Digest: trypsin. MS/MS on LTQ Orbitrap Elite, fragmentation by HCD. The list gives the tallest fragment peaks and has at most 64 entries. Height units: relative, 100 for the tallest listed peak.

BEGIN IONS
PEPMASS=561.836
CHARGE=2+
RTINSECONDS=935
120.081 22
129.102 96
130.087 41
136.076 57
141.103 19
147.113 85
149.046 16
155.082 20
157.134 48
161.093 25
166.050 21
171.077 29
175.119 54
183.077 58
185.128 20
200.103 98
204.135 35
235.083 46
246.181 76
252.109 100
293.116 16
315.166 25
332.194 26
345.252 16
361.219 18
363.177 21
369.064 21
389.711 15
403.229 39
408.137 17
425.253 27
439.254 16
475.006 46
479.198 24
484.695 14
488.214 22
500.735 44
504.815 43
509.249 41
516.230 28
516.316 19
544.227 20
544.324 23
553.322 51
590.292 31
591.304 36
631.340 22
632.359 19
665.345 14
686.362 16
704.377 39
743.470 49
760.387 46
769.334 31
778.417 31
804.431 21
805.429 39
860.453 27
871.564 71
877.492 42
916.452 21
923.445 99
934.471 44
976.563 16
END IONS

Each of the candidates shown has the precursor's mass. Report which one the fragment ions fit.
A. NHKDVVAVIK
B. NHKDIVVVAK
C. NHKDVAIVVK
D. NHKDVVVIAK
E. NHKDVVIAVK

C.

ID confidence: almost certain, 99%
Annotated peaks: y1-H2O at 129.10, y1-NH3 at 130.09, y1 at 147.11, b2-NH3 at 235.08, y2 at 246.18, b2 at 252.11, y3 at 345.25, b3-NH3 at 363.18, b7 2+ at 389.71, b8 2+ at 439.25, y9 2+ at 504.82, prec-NH3 2+ at 553.32, b6 at 665.35, y7 at 743.47, b7 at 778.42, b8-NH3 at 860.45, y8 at 871.56, b8 at 877.49, b9 at 976.56